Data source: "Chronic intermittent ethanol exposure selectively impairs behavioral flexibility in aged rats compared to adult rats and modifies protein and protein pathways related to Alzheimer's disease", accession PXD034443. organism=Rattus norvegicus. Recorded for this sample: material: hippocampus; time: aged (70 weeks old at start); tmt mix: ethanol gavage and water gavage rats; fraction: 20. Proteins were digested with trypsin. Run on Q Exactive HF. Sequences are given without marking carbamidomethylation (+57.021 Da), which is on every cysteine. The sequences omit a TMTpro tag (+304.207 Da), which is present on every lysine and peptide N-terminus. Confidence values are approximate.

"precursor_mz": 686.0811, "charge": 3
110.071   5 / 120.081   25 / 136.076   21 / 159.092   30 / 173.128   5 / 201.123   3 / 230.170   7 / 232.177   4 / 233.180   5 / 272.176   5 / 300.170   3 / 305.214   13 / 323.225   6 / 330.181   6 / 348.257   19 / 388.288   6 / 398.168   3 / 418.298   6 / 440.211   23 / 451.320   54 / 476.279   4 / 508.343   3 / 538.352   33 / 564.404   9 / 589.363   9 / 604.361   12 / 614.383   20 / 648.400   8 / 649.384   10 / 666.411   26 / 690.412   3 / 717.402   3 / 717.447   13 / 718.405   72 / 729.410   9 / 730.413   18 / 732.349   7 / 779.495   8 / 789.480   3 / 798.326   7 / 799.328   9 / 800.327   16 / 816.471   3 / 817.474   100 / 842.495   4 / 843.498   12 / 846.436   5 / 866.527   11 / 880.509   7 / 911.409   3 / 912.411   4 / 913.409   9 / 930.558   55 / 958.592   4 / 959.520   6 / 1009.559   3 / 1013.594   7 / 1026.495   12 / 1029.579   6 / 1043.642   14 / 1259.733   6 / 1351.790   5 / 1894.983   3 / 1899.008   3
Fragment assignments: 451.320 (y1 +K); 538.352 (y2 +S); 666.411 (y3 +Q); 779.495 (y4 +I); 866.527 (y5 +S); 1013.594 (y6 +F); 476.279 (b2 +GN); 589.363 (b3 +L); 718.405 (b4 +E); 817.474 (b5 +V); 930.558 (b6 +L); 1043.642 (b7 +L); 648.400 (y3-H2O); 649.384 (y3-NH3); 1259.733 (b9-H2O); 690.412 (a4); 789.480 (a5); 173.128 (int SI-CO); 201.123 (int SI); 120.081 (immonium F); 305.214 (cleaved tag)
Suggested sequence: GNLEVLLFSIQSK
Probability correct: 0.99
PTMs: only the fixed ones | Elemental formula: C82[13C]14H160N18[15N]4O26 | Precursor error: -0.5 ppm | Share of listed intensity explained: 56% | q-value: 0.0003 | Protein: Spectrin, beta, non-erythrocytic 4 (Sptbn4, A0A0G2K677) | Organism: Rattus norvegicus | Observed mass: 2055.221 Da